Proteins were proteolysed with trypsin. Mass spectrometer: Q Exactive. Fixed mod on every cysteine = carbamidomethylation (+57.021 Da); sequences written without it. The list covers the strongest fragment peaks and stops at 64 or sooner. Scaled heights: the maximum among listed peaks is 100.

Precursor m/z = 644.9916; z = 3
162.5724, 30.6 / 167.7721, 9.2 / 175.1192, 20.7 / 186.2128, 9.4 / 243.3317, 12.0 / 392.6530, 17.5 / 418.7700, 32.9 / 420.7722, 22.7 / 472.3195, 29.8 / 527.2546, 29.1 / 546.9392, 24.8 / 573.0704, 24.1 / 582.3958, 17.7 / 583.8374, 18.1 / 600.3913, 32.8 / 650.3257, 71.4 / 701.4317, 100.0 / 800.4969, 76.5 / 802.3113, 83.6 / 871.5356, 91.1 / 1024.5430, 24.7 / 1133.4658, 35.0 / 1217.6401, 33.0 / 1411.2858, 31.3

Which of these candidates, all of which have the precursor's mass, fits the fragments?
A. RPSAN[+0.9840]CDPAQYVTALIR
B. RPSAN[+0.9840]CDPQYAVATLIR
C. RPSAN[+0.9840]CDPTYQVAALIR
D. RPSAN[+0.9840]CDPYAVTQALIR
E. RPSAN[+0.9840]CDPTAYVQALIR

Answer D: RPSAN[+0.9840]CDPYAVTQALIR.

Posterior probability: 95%
Fragment annotation: y1 at 175.12; b7-H2O^2+ at 392.65; y4 at 472.32; b5 at 527.25; y5 at 600.39; y6 at 701.43; y7 at 800.50; b7 at 802.31; y8 at 871.54; b10 at 1133.47